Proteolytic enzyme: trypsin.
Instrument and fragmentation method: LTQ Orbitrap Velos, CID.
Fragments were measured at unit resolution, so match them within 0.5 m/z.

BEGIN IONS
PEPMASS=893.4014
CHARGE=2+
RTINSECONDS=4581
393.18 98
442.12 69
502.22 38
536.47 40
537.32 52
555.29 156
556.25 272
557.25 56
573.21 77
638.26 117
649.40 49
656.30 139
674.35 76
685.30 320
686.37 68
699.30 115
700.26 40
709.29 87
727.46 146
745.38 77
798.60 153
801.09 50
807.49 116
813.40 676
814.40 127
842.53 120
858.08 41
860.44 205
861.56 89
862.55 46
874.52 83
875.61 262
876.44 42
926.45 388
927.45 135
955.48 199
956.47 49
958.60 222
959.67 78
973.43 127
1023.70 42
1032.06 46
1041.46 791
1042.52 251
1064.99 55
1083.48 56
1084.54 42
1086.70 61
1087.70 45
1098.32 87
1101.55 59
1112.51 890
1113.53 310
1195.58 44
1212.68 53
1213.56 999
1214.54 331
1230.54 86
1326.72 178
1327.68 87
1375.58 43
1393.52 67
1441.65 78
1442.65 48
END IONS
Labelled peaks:
393.18	y3 +MSR
556.25	y4 +Y
685.30	y5 +E
813.40	y6 +Q
926.45	y7 +I
1041.46	y8 +D
1112.51	y9 +A
1213.56	y10 +T
1326.72	y11 +L
1441.65	y12 +D
807.49	y14++ +GD
573.21	b6
674.35	b7 +T
745.38	b8 +A
860.44	b9 +D
973.43	b10 +I
1101.55	b11 +Q
1230.54	b12 +E
1393.52	b13 +Y
1195.58	y10-H2O
798.60	y14-H2O++
442.12	b5-H2O
555.29	b6-H2O
656.30	b7-H2O
955.48	b10-H2O
1083.48	b11-H2O
1212.68	b12-H2O
1375.58	b13-H2O
557.25	y4 13C
686.37	y5 13C
814.40	y6 13C
861.56	b9 13C
927.45	y7 13C
1042.52	y8 13C
1113.53	y9 13C
1214.54	y10 13C
1327.68	y11 13C
1442.65	y12 13C
Proposed sequence: TAGDDLTADIQEYMSR (prob. 0.99)
Calculated mass: 1784.7887 Da; Intensity explained: 80%; Cleavages seen: 11 of 15; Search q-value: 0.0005